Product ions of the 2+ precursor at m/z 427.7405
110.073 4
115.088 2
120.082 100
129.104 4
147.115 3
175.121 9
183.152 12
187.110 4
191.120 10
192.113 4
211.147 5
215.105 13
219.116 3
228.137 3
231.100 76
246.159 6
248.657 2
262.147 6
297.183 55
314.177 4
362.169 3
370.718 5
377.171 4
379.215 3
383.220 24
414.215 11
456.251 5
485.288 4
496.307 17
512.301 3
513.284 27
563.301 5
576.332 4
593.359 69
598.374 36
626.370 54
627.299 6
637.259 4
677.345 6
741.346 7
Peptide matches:
#1 GGFPLHAR (prob. 99%)
Mods: none | Chemical formula: C39H59N13O9 | Calculated mass: 853.4559 Da | Intensity explained: 50% | Precursor neutral mass: 853.466 Da
Peak annotations: immonium H (110.073) | immonium F (120.082) | y1 (175.121) | int(PL-28) (183.152) | int(PL) (211.147) | y2 (246.159) | y4^2+ (248.657) | y5^2+ (297.183) | y6^2+ (370.718) | y3 (383.220) | y4 (496.307) | y5-17 (576.332) | y5 (593.359)

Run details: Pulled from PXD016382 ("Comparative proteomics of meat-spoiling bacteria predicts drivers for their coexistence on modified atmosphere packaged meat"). Sample conditions: material: bacterial cells; medium: meat simulation medium; time: exponential growth phase. Enzymatic digestion was performed using trypsin. Which instrument and fragmentation? Q Exactive HF-X and HCD.